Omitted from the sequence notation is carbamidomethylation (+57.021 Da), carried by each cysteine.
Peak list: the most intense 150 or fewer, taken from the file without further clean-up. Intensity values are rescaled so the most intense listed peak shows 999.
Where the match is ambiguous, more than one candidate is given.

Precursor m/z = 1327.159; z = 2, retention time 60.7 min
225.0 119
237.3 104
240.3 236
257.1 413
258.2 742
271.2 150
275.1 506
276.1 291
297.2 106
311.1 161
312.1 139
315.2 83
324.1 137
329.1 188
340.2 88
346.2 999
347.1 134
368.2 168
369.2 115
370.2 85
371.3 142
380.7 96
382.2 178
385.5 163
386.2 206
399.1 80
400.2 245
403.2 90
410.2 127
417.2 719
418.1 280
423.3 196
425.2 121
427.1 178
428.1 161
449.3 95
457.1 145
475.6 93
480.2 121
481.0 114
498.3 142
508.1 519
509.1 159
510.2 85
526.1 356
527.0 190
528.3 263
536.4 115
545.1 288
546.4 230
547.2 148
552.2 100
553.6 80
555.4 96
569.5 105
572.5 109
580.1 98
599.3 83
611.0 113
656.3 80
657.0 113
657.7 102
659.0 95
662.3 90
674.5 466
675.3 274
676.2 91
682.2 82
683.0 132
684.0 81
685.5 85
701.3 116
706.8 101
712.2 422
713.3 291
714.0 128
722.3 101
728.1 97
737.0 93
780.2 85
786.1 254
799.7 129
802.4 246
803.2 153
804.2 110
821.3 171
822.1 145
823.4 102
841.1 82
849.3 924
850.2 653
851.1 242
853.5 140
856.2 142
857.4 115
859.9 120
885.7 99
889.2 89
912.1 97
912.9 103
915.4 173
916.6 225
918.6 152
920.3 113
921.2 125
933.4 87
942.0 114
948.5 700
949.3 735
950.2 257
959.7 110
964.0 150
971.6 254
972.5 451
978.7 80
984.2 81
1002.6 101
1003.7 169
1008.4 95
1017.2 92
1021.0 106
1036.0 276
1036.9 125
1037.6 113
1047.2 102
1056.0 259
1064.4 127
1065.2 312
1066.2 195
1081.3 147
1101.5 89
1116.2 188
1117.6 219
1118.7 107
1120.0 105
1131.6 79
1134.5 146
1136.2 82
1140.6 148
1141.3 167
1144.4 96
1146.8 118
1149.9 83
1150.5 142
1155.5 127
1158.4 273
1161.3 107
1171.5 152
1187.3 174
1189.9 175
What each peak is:
225.0	b_2
257.1	y_2-H2O
275.1	y_2
340.2	b_3
346.2	y_3
410.2	b_4-NH3
417.2	y_4
418.1	y_4 isotope
427.1	b_4
508.1	b_5-H2O
526.1	b_5
545.1	y_5
674.5	y_6
712.2	b_6
802.4	y_7
849.3	b_7
850.2	b_7 isotope
915.4	y_8
948.5	b_8
1002.6	y_9
1131.6	b_10-H2O
Top candidate: (pyro)-QLDSVWHVSNLFQNSLQEQAAQK
Match probability: 0.99
Modified residues: cyclisation to pyroglutamate on the N-terminus | Elemental formula: C117H177N33O38 | Theoretical neutral mass: 2652.2932 Da | Protein's organism: Bacillus subtilis | Measured neutral mass: 2652.303 Da | Order not fixed by the main ion series: Q1-L2, S9-N14, Q22-K23

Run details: The sample analysed here came from Bacillus subtilis subsp. subtilis NCIB 3610 = ATCC 6051 = DSM 10. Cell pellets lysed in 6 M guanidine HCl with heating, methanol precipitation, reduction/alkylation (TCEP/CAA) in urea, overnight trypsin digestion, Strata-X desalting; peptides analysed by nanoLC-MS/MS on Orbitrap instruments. Experimental condition: strain: NCIB 3610; material: pellicle biofilm cells; time: 28 h. Peptides were generated by digestion with trypsin. Fragment ions were generated by HCD. Fragment m/z values are accurate only to about 0.5.